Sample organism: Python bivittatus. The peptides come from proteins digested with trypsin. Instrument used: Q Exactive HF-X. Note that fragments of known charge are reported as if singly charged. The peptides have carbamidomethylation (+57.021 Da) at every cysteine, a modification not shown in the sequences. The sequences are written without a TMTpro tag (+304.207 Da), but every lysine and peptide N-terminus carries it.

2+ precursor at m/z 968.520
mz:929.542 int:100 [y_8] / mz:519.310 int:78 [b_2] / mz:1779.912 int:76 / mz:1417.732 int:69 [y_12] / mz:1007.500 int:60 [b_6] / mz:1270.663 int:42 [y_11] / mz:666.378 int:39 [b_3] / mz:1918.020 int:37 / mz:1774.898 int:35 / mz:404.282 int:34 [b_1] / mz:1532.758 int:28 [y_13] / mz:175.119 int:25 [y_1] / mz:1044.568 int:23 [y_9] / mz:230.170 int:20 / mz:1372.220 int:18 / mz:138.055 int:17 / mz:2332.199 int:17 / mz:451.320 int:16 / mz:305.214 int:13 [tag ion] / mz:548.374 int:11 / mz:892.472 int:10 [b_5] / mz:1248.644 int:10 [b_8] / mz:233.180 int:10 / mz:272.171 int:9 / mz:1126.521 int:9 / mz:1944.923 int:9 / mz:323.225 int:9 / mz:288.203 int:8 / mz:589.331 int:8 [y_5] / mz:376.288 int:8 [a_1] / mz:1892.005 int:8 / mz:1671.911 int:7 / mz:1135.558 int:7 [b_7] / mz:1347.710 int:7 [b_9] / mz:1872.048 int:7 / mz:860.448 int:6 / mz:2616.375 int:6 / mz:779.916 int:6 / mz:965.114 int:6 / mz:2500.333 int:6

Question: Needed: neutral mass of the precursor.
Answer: Subtract 1.00728 from the m/z and multiply the result by 2: 1935.025 Da.

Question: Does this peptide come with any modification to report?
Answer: Yes, it carries deamidation on N6.

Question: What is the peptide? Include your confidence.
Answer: VDFPEN(+0.98)QLVALTER
Confidence: 0.99

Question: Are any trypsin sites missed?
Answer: No missed sites.